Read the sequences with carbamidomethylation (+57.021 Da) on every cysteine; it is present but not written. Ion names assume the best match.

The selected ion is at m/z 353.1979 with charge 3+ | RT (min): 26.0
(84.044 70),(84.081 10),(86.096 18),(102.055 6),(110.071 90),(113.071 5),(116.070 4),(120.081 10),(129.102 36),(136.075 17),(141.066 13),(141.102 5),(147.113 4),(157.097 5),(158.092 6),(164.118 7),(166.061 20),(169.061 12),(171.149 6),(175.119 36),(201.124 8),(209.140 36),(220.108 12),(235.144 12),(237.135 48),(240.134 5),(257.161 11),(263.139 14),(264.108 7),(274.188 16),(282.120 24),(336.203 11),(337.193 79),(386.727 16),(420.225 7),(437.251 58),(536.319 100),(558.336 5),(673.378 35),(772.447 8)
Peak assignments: 175.119: y1, 274.188: y2, 437.251: y3, 536.319: y4, 673.378: y5, 337.193: y5^2+, 772.447: y6, 386.727: y6^2+, 158.092: y1-NH3, 257.161: y2-NH3, 420.225: y3-NH3, 169.061: b2-H2O, 102.055: a1, 129.102: int(GV-CO), 157.097: int(GV), 209.140: int(VH-CO), 235.144: int(VY-CO), 237.135: int(VH), 263.139: int(VY), 336.203: int(VVH), 84.044: imm(E-H2O), 110.071: imm(H), 136.075: imm(Y)
Best hit: EGVVHVYVR
Posterior probability: 99%
Matched intensity: 82%
Cleavages seen: 6 of 8
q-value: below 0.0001
Protein: Glycylpeptide N-tetradecanoyltransferase (TGME49_209160, A0A125YVL2)
Location: 346-354
Observed mass: 1056.572 Da
Residues the ladder does not order: E1-V3

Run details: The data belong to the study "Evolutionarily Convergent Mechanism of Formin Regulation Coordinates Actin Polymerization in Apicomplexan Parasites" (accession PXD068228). Taxon: Toxoplasma gondii ME49. Conditions of this sample: strain: ME49; extract: in-gel tryptic digest. The protease used was trypsin. Data acquired on Orbitrap Eclipse.